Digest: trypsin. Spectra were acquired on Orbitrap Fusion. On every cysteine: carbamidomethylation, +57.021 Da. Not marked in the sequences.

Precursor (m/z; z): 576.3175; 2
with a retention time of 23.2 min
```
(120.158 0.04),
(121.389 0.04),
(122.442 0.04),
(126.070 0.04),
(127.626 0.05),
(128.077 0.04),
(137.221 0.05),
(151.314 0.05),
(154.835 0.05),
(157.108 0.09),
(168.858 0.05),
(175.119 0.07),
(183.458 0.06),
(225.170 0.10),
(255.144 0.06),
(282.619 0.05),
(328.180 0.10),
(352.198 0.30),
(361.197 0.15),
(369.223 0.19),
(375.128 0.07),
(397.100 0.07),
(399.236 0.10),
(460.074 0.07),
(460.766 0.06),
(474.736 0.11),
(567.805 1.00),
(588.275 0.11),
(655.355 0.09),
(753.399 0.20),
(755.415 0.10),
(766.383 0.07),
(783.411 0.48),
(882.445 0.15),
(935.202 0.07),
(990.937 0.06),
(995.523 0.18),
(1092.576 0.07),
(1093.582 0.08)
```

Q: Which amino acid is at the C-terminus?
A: Arginine (R).

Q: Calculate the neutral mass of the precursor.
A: 1150.620 Da = 2 × (m/z − 1.00728).

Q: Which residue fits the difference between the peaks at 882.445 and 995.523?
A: Here the gap is 113.078, a match for leucine or isoleucine (L/I) with its residue mass of 113.084.

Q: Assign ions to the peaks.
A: y1 +R at 175.119 | y3 +PP at 369.223 | y7 at 753.399 | y8 +E at 882.445 | y9 +L at 995.523 | b3 +RLE at 399.236 | b6 +GAQ at 655.355 | b6^2 at 328.180 | b7 +Q at 783.411 | y1-H2O at 157.108 | y2-NH3 at 255.144 | y3-NH3 at 352.198 | b7-NH3 at 766.383 | a7 at 755.415 | prec-NH3^2 at 567.805

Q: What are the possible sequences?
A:
1) RLEGAQQPPR 0.99

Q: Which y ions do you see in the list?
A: y1, y3, y7, y8 and y9.

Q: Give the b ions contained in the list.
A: b3, b6 and b7.

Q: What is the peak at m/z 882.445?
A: That peak, m/z 882.445, is y8: the last 8 residues (EGAQQPPR), charge 1+.

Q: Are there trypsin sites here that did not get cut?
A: Missed cleavage count: 1; located after R1.